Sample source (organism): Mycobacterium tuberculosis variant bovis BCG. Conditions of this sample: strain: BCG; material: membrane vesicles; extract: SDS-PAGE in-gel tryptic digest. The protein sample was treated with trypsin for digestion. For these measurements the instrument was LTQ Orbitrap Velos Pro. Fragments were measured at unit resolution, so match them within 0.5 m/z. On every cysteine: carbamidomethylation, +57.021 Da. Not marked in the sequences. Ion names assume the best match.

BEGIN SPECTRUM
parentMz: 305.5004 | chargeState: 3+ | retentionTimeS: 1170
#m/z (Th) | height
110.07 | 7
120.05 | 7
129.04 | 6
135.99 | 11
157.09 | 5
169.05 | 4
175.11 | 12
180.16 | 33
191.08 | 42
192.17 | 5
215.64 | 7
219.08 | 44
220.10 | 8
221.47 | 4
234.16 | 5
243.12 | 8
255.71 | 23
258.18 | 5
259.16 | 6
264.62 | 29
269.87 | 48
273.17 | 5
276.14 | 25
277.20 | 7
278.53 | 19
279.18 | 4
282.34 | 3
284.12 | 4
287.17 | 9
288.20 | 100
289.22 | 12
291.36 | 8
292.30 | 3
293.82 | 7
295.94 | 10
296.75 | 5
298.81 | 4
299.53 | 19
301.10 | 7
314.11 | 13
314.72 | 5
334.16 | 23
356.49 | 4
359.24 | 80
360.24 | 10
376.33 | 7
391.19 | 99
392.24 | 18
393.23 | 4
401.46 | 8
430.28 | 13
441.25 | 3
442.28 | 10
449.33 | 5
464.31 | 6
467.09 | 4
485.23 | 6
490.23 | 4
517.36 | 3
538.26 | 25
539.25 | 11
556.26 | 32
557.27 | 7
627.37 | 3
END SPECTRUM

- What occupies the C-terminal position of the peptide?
  Arginine (R)

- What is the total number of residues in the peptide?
  Residues: 8.

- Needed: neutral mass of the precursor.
  Neutral mass: 913.479 Da; formula: (m/z − 1.00728) × 3.

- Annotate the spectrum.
  m/z 110.07: H immonium
m/z 135.99: Y immonium
m/z 157.09: y1-18
m/z 175.11: y1
m/z 180.16: y3(2+)
m/z 215.64: y4(2+)
m/z 243.12: b4(2+)
m/z 259.16: y5(2+)
m/z 269.87: b5-18(2+)
m/z 273.17: a2
m/z 278.53: b5(2+)
m/z 288.20: y2
m/z 299.53: prec-18(3+)
m/z 301.10: b2
m/z 314.11: b6(2+)
m/z 359.24: y3
m/z 360.24: y3+i
m/z 376.33: y7(2+)
m/z 430.28: y4
m/z 485.23: b4
m/z 517.36: y5
m/z 538.26: b5-18
m/z 539.25: b5-18+i
m/z 556.26: b5
m/z 557.27: b5+i
m/z 627.37: b6

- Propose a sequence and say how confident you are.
  1) YHPSAALR - 99%

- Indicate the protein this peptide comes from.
  Cytochrome bc1 complex cytochrome b subunit (qcrB, P9WP37), residues 25 to 32.

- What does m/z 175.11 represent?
  The m/z 175.11 peak is y1, meaning the last residue (R), charge 1+.

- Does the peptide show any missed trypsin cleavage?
  No site was missed.